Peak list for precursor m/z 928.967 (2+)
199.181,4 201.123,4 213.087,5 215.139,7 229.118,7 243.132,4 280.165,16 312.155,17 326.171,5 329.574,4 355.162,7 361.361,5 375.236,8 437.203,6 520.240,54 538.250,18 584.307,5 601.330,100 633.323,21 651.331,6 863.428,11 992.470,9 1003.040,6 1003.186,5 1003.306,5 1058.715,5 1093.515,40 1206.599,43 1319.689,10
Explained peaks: 375.236 = y(3) +TVR, 601.330 = y(5) +PE, 863.428 = y(7) +FD, 992.470 = y(8) +E, 1093.515 = y(9) +T, 1206.599 = y(10) +I, 1319.689 = y(11) +I, 437.203 = b(4), 538.250 = b(5) +T, 651.331 = b(6) +I, 584.307 = y(5)-17, 520.240 = b(5)-18, 633.323 = b(6)-18, 280.165 = a(3), 201.123 = internal TV, 213.087 = internal DP, 215.139 = internal TI, 229.118 = internal VE, 326.171 = internal PVE
Possible peptides:
1. [Gln->pyro-Glu]-QPVETIITEFDPETVR 0.99
PTMs: cyclisation to pyroglutamate on the N-terminus | Explained intensity: 86% | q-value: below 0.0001 | Protein match: Transcription-repair-coupling factor (mfd, Q8KEN4) | Location: 731-746 | Protein's organism: Chlorobaculum tepidum | Observed mass: 1855.919 Da | Residues whose order the peaks leave open: Q1-E4, F10-D11, P12-E13, T14-R16

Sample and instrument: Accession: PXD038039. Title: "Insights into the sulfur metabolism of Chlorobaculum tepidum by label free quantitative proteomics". The analysed material came from Chlorobaculum tepidum TLS. Sample conditions: material: whole cell lysate; time: 40 hours post incubation. Peptides were generated by digestion with trypsin. Fragment ions were generated by HCD.